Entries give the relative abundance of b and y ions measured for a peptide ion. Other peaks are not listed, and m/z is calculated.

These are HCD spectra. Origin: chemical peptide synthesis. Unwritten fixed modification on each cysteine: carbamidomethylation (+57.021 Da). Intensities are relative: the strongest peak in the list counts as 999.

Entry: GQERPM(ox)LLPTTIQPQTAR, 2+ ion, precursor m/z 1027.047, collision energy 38
175.119 446 y1
186.087 211 b2
246.156 64 y2
315.130 58 b3
471.231 549 b4
572.315 292 y5
700.374 36 y6
813.458 121 y7
914.505 153 y8
941.487 107 b8
1112.606 999 y10
1225.690 219 y11
1338.774 143 y12

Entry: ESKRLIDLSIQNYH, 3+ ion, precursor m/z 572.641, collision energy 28
156.077 999 y1
217.082 26 b2
281.124 79 y4++
307.685 20 b5++
319.140 229 y2
337.666 175 y5++
364.227 29 b6++
381.182 58 y6++
421.740 387 b7++
433.183 353 y3
437.725 97 y7++
478.282 166 b8++
501.278 21 b4
521.798 206 b9++
578.340 145 b10++
614.362 51 b5
642.370 103 b11++
674.326 636 y5
686.373 43 y11++
699.391 168 b12++
727.446 129 b6
750.420 128 y12++
761.358 858 y6
780.923 145 b13++
793.936 71 y13++
842.473 217 b7
874.442 247 y7
955.557 116 b8
989.469 221 y8
1042.589 149 b9
1155.673 56 b10

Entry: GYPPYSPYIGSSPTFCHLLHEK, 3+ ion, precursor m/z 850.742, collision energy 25
147.113 104 y1
318.145 89 b3
413.214 100 y3
526.298 88 y4
639.382 102 y5
641.324 245 y10++
665.293 95 b6
943.467 584 y16++
986.983 137 y17++
1068.515 210 y18++
1117.041 999 y19++
1165.567 583 y20++
1281.641 123 y10

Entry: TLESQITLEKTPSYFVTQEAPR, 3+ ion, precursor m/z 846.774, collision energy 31
175.119 120 y1
215.139 828 b2
272.172 309 y2
343.209 337 y3
344.182 267 b3
431.214 59 b4
472.251 234 y4
559.272 199 b5
600.310 270 y5
647.825 179 y11++
672.356 184 b6
698.349 60 y12++
701.358 944 y6
762.396 164 y13++
773.404 79 b7
796.414 30 b14++
800.426 538 y7
826.918 89 y14++
883.460 113 y15++
886.488 43 b8
933.983 276 y16++
947.495 460 y8
990.525 247 y17++
1015.531 43 b9
1054.555 81 y18++
1098.071 238 y19++
1098.557 262 b19++
1110.558 184 y9
1162.592 405 y20++
1197.590 128 y10
1244.673 105 b11
1294.643 999 y11
1395.690 272 y12
1523.785 92 y13
1652.828 61 y14

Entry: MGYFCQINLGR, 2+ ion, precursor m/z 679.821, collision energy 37
175.119 530 y1
189.069 270 b2
232.140 223 y2
345.224 126 y3
352.133 360 b3
459.267 398 y4
572.352 343 y5
700.410 440 y6
860.441 999 y7
1007.509 666 y8
1170.572 64 y9
1227.594 226 y10

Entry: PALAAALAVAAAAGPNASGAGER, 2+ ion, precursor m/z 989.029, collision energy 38
169.097 748 b2
175.119 753 y1
282.181 999 b3
353.218 886 b4
424.255 854 b5
489.242 128 y5
495.293 752 b6
608.377 295 b7
647.311 111 y7
679.414 182 b8
858.406 235 y9
915.428 608 y10
986.465 418 y11
1057.502 417 y12
1128.539 503 y13
1199.576 857 y14
1298.645 500 y15
1369.682 660 y16
1482.766 317 y17
1553.803 198 y18
1624.840 172 y19

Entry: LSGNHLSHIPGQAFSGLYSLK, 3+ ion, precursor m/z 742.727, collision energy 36
147.113 425 y1
201.123 144 b2
258.145 62 b3
260.197 219 y2
347.229 385 y3
355.185 48 b7++
423.714 352 b8++
480.257 40 b9++
509.247 508 b5
510.292 295 y4
557.294 53 b11++
557.301 53 y10++
621.323 142 b12++
622.331 486 b6
634.338 250 y12++
656.841 38 b13++
680.398 302 y6
709.363 403 b7
730.376 160 b14++
767.430 521 y7
802.402 67 b16++
846.422 999 b8
914.498 572 y8
959.506 449 b9
985.535 577 y9
1113.580 48 b11
1113.594 48 y10
1170.615 376 y11
1267.668 430 y12

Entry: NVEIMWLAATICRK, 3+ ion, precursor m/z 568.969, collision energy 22
147.113 6 y1
214.119 185 b2
343.161 52 b3
410.229 6 y7++
456.245 13 b4
466.771 19 y8++
559.811 66 y9++
625.331 131 y10++
677.376 5 y5
681.873 196 y11++
746.394 999 y12++
748.413 13 y6
795.928 39 y13++
819.451 16 y7
932.535 5 y8

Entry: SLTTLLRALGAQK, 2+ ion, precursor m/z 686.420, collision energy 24
147.113 773 y1
201.123 330 b2
275.171 291 y2
346.208 292 y3
403.230 999 y4
516.303 244 b5
516.314 244 y5
586.362 735 y11++
587.351 143 y6
743.452 276 y7
785.488 320 b7
856.525 628 b8
856.536 628 y8
969.609 836 b9
969.620 836 y9
1026.631 244 b10
1070.668 227 y10
1097.668 717 b11
1171.716 160 y11
1225.726 698 b12

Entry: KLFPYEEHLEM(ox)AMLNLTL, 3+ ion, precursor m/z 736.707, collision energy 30
132.102 223 y1
233.150 999 y2
242.186 100 b2
325.189 28 b5++
346.234 26 y3
389.255 219 b3
522.761 43 b8++
579.303 44 b9++
643.824 86 b10++
717.342 261 b11++
752.861 999 b12++
778.413 51 b6
780.376 165 y13++
818.381 820 b13++
861.907 38 y14++
874.923 561 b14++
907.456 44 b7
910.434 42 y15++
931.944 996 b15++
988.486 331 b16++
1044.515 30 b8
1157.599 28 b9
1286.642 23 b10

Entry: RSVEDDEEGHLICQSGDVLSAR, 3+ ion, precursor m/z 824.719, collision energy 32
175.119 136 y1
246.156 21 y2
333.188 50 y3
446.272 54 y4
472.251 33 b4
545.341 176 y5
546.759 25 y10++
577.739 999 b10++
587.278 85 b5
634.281 392 b11++
690.823 152 b12++
702.305 133 b6
717.389 117 y7
728.372 33 y13++
770.838 51 b13++
804.421 229 y8
831.348 83 b7
834.868 24 b14++
932.480 148 y9
960.391 100 b8
1017.412 525 b9
1092.510 484 y10
1154.471 77 b10
1205.594 368 y11
1267.555 30 b11
1318.678 143 y12
1380.639 50 b12

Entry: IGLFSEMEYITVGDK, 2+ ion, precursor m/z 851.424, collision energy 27
147.113 34 y1
171.113 134 b2
262.140 26 y2
284.197 455 b3
319.161 300 y3
418.230 149 y4
431.265 77 b4
518.297 40 b5
519.277 345 y5
528.258 7 y9++
632.361 164 y6
636.295 7 y11++
647.340 50 b6
709.829 108 y12++
766.371 77 y13++
778.380 39 b7
795.425 258 y7
907.423 43 b8
924.467 328 y8
1055.508 497 y9
1070.486 83 b9
1183.570 54 b10
1184.550 397 y10
1271.582 999 y11
1284.618 8 b11
1418.651 487 y12
1531.735 36 y13
1588.756 94 y14

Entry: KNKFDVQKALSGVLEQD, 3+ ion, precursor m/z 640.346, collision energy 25
134.045 94 y1
262.103 459 y2
317.171 5 b5++
366.706 6 b6++
371.240 16 b3
391.146 95 y3
430.735 6 b7++
494.782 25 b8++
504.230 56 y4
518.309 13 b4
530.301 29 b9++
586.843 122 b10++
594.317 8 y11++
630.359 68 b11++
633.336 40 b5
658.870 54 b12++
660.320 6 y6
708.404 842 b13++
732.404 55 b6
747.352 9 y7
764.946 999 b14++
829.467 895 b15++
860.462 39 b7
893.497 86 b16++
895.968 9 y16++
988.557 9 b8
1059.595 10 b9
1172.679 16 b10
1415.801 5 b13